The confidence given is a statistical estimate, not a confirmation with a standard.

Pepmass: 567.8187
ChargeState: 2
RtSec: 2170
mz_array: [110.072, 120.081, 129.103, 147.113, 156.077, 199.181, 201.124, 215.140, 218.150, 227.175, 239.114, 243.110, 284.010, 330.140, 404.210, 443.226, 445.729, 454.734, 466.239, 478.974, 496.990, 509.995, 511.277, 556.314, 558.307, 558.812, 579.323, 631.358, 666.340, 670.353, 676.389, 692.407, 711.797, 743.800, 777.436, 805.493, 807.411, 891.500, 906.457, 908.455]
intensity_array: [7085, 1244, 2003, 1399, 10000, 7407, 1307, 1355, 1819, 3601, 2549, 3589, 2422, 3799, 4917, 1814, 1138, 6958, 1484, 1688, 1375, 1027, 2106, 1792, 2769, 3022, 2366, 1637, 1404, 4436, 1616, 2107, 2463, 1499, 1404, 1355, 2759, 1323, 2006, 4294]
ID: LLTHNLLSSH
Certainty: 99%
Chemical formula: C50H83N15O15
Species: Homo sapiens
Precursor neutral mass: 1133.623 Da
Order not shown by the fragments: none
Peak annotations: 110.072 (H immonium) | 156.077 (y1) | 199.181 (a2) | 201.124 (int. LS) | 215.140 (int. LT) | 227.175 (b2) | 239.114 (int. TH) | 243.110 (y2) | 330.140 (y3) | 404.210 (y7++) | 443.226 (y4) | 445.729 (y8-H2O++) | 454.734 (y8++) | 466.239 (int. LTHN) | 511.277 (y9++) | 556.314 (y5) | 558.812 (prec-H2O++) | 579.323 (b5) | 670.353 (y6) | 692.407 (b6) | 805.493 (b7) | 807.411 (y7) | 908.455 (y8)

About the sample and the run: The specimen is from Homo sapiens. Fragmentation by HCD.